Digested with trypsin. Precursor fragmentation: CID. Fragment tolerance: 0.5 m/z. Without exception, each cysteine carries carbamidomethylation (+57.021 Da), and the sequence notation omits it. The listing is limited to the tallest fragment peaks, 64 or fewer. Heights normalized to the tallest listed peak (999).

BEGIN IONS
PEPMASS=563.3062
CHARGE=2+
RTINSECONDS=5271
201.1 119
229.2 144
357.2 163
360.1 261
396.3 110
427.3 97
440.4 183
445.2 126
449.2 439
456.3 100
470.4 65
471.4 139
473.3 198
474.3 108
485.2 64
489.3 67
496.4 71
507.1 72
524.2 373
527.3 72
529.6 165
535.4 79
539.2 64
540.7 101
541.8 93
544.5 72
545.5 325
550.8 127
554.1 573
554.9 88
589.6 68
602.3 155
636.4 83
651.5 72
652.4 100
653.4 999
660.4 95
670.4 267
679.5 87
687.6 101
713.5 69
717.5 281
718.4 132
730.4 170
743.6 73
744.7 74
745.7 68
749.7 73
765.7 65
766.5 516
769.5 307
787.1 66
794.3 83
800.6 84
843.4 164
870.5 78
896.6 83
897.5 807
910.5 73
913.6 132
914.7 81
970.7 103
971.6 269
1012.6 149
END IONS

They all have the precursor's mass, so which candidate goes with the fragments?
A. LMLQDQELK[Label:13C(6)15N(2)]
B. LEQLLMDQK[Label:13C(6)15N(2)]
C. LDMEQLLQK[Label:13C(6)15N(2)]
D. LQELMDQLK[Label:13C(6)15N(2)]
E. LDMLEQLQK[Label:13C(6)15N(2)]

Option: E; peptide: LDMLEQLQK[Label:13C(6)15N(2)]. The b and y ions that match come to 3 for A, 5 for B, 12 for C, 5 for D and 15 for E.

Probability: 99%
Ions assigned:
229.2,b2
360.1,b3
396.3,y3
449.2,y7^2
473.3,b4
524.2,y4
554.1,p-H2O^2
602.3,b5
636.4,y5-NH3
653.4,y5
713.5,b6-NH3
730.4,b6
766.5,y6
843.4,b7
897.5,y7
971.6,b8
1012.6,y8